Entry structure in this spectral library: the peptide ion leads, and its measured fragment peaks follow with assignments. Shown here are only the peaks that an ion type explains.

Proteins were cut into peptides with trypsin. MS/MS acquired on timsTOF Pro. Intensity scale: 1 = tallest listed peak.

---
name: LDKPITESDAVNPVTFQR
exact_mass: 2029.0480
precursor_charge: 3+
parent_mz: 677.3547
msms:
  747.410: 1.000  # y6
  861.454: 0.446  # y7
  551.290: 0.293  # y4
  999.495: 0.192  # b9
  1070.530: 0.181  # b10
  650.360: 0.132  # y5
  960.522: 0.094  # y8
  567.347: 0.079  # b5
  844.426: 0.065  # y7-NH3
  500.251: 0.059  # b9++
  1169.600: 0.052  # b11
  797.433: 0.048  # b7
  491.244: 0.037  # b9-H2O++
  450.245: 0.035  # y3
  1031.552: 0.029  # y9
  1283.642: 0.027  # b12
  731.383: 0.027  # b14-H2O++
  643.285: 0.025  # internal PITESD
  729.394: 0.025  # y6-H2O
  981.481: 0.022  # b9-H2O
  535.767: 0.021  # b10++
Probability: 0.99

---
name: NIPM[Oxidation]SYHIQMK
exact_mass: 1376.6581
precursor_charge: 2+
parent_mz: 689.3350
msms:
  1150.531: 1.000  # y9
  1377.651: 0.392  # parent
  1086.535: 0.330  # y9-CH4SO
  745.330: 0.163  # internal PM[Oxidation]SYHI
  906.442: 0.156  # y7
  819.422: 0.077  # y6
  656.351: 0.068  # y5
  680.815: 0.062  # parent-NH3++
  1053.482: 0.051  # y8
  632.246: 0.047  # internal PM[Oxidation]SYH
  519.296: 0.038  # y4
  406.208: 0.029  # y3
  566.765: 0.027  # y9-H2O++
Probability: 0.99

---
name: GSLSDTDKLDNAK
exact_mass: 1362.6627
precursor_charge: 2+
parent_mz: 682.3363
msms:
  904.475: 1.000  # y8
  1019.492: 0.557  # y9
  553.764: 0.556  # y10++
  1219.613: 0.534  # y11
  1106.529: 0.461  # y10
  688.395: 0.318  # y6
  803.423: 0.254  # y7
  673.329: 0.240  # parent-H2O++
  601.801: 0.223  # y11-NH3++
  560.297: 0.217  # y5
  332.193: 0.191  # y3
  653.831: 0.169  # y12++
  917.466: 0.147  # b9
  240.134: 0.142  # b3-H2O
  460.202: 0.135  # b5
  804.378: 0.120  # b8
  510.245: 0.117  # y9++
  452.741: 0.101  # y8++
  443.734: 0.095  # y8-H2O++
  345.174: 0.090  # b4
  676.287: 0.083  # b7
  1089.512: 0.081  # y10-NH3
  1088.523: 0.079  # y10-H2O
  501.248: 0.073  # y9-H2O++
  430.194: 0.064  # y4-NH3
  301.112: 0.061  # internal DNA
  447.218: 0.061  # y4
Probability: 0.99